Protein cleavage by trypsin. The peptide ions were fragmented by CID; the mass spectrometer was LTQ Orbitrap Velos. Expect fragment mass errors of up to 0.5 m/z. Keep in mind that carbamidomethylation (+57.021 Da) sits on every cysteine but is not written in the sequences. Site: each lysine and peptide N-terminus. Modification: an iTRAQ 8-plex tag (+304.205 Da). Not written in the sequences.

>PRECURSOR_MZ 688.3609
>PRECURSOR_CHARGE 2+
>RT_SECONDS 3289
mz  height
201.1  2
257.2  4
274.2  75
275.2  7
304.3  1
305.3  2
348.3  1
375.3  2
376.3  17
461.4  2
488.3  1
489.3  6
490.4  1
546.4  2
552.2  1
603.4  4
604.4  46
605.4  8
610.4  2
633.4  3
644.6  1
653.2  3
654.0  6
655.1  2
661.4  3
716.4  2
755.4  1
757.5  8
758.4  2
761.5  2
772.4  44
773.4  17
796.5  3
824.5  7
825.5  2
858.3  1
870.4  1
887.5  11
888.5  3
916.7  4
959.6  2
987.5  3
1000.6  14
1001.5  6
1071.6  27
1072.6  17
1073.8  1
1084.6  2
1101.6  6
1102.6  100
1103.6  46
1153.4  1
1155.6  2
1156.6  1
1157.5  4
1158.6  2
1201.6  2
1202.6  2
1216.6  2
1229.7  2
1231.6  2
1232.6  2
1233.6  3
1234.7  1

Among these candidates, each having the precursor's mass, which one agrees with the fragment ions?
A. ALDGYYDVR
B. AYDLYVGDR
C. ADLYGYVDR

A, which is ALDGYYDVR. The b and y ion matches total 13 for A, 5 for B and 9 for C.

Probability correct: 0.99
What each peak is: [(257.2, "y2-NH3"), (274.2, "y2"), (376.3, "b1"), (461.4, "a2"), (489.3, "b2"), (490.4, "b2 isotope"), (604.4, "b3"), (605.4, "b3 isotope"), (633.4, "a4"), (661.4, "b4"), (772.4, "y6"), (773.4, "y6 isotope"), (796.5, "a5"), (824.5, "b5"), (825.5, "b5 isotope"), (887.5, "y7"), (888.5, "y7 isotope"), (959.6, "a6"), (987.5, "b6"), (1000.6, "y8"), (1001.5, "y8 isotope"), (1084.6, "b7-H2O"), (1102.6, "b7"), (1103.6, "b7 isotope")]